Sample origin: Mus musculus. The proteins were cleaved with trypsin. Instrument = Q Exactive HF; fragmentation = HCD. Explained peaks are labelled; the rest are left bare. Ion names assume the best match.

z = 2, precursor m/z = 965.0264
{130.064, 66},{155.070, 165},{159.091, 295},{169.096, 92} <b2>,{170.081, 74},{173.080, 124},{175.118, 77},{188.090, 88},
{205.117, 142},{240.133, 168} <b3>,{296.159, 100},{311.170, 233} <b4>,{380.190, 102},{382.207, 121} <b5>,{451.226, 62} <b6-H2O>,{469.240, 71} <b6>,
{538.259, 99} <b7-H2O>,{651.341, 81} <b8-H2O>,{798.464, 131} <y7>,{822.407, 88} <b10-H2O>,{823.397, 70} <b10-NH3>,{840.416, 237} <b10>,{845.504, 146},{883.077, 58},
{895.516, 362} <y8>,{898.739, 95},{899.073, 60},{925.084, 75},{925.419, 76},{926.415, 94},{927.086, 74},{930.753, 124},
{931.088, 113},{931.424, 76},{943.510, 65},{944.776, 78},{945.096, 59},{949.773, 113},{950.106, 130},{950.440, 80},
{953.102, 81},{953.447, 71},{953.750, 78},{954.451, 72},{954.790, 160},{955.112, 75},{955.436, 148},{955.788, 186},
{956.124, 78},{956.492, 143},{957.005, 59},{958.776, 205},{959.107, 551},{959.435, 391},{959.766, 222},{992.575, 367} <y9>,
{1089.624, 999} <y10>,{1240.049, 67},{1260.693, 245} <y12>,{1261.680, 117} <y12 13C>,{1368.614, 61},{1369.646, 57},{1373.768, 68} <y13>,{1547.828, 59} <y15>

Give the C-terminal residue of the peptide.
Residue: lysine (K).

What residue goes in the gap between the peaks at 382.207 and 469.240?
Difference 87.033, in line with serine (S) (residue mass 87.032).

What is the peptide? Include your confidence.
#1 APAAASSLGNPPPPPSELKK, 99%

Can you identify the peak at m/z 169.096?
The peak at m/z 169.096 comes from b2, that is, the first 2 residues (AP), charge 1+.